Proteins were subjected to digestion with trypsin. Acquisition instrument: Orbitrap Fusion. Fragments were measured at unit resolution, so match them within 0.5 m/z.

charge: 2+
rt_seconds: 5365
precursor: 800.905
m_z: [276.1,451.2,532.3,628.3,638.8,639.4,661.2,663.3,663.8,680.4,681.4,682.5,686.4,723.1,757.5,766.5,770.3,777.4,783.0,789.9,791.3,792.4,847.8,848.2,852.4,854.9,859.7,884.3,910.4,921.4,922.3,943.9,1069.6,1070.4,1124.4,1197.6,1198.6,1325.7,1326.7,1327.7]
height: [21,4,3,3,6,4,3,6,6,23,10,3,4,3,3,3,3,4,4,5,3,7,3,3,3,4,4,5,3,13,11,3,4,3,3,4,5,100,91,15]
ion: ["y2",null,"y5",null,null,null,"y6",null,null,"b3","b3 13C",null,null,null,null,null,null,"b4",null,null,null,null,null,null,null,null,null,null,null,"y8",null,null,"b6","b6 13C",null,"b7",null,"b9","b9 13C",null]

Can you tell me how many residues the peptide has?
It has 11 residues.

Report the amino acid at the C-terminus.
C (cysteine).

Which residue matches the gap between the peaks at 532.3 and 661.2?
Taking the difference yields 128.9, in agreement with glutamate (E), residue mass 129.0.

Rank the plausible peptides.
{"[+304.2071]-LYVPYEQGAPC[+57.0215]": "99%"}

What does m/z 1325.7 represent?
m/z 1325.7 is identified as b9, representing the first 9 residues (LYVPYEQGA), charge 1+.

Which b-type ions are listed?
b3, b4, b6, b7 and b9.